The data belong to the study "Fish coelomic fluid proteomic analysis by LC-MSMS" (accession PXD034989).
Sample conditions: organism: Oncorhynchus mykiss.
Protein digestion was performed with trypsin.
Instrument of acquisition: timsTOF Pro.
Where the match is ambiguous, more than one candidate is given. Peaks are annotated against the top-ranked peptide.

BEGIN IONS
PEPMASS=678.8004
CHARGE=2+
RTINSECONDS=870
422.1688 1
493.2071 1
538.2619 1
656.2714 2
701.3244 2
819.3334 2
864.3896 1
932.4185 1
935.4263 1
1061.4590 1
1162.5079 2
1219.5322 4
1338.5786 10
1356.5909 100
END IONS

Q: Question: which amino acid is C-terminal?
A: Lysine, symbol K.

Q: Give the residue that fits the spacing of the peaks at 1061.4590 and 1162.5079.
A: Gap 101.0489: threonine (T), residue mass 101.0477.

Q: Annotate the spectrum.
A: y3+ at 422.1688; y4+ at 493.2071; y5+ at 656.2714; y6+ at 819.3334; y7+ at 932.4185; y8+ at 1061.4590; y9+ at 1162.5079; y10+ at 1219.5322; b5+ at 538.2619; b6+ at 701.3244; b7+ at 864.3896; b8+ at 935.4263; precursor+ at 1356.5909

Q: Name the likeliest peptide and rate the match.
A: HGTELYYAC(+57.02)DK, probability 99%

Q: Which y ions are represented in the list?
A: y3, y4, y5, y6, y7, y8, y9 and y10.

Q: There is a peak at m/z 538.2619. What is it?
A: m/z 538.2619, ion b5+, the first 5 residues (HGTEL), charge 1+.

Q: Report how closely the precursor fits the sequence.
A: By calculation the m/z is 678.7981, which means an error of +3.4 ppm.